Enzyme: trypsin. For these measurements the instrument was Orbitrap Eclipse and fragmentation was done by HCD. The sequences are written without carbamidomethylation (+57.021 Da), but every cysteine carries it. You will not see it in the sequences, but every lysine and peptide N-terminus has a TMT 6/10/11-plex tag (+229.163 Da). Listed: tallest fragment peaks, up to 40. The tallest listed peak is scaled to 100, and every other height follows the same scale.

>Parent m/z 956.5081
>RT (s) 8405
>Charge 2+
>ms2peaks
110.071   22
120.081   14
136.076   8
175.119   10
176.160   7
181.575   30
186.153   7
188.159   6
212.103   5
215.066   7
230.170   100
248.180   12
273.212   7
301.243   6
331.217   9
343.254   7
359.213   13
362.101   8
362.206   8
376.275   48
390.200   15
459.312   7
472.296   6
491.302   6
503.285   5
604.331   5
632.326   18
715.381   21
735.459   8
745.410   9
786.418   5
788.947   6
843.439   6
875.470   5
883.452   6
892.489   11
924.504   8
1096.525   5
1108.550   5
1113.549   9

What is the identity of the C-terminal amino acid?
Lysine [K].

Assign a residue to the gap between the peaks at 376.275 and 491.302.
The match is aspartate (D): gap 115.027, residue mass 115.027.

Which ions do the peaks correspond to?
* 376.275 = y_1 +K
* 491.302 = y_2 +D
* 390.200 = b_1 +C
* 503.285 = b_2 +L
* 632.326 = b_3 +E
* 745.410 = b_4 +L
* 1108.550 = b_7 +FSE
* 362.206 = a_1
* 604.331 = a_3
* 120.081 = F immonium
* 230.170 = tag ion

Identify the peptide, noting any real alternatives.
CLELFSELAEDK
Confidence in the match: almost certain, 99%

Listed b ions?
b1, b2, b3, b4 and b7.

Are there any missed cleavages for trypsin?
No site was missed.